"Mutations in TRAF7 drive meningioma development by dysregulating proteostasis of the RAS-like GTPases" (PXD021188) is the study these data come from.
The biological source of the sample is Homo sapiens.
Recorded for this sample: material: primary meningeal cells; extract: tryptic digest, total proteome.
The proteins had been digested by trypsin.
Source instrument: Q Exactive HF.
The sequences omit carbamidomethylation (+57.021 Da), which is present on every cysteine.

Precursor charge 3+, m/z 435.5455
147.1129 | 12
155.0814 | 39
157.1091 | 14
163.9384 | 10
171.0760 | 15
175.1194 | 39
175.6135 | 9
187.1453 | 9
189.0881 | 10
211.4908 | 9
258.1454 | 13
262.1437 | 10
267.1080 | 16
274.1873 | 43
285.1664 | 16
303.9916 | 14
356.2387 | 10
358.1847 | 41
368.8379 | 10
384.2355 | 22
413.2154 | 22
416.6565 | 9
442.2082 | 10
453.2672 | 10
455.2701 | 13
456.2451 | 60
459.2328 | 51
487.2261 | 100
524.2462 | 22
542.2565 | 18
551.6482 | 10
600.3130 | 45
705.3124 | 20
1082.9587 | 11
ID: RGSGELYEHEK (0.99)
Calculated mass: 1303.6157 Da
Error: -0.8 ppm
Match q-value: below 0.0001
Organism: Homo sapiens
Observed mass: 1303.615 Da
Order not shown by the fragments: R1-G4, H9-E10
Peak annotations: {"147.1129": "y1", "258.1454": "y2-H2O", "358.1847": "b4", "413.2154": "y3", "459.2328": "a5", "487.2261": "b5", "524.2462": "y4-H2O", "542.2565": "y4", "600.3130": "b6", "705.3124": "y5"}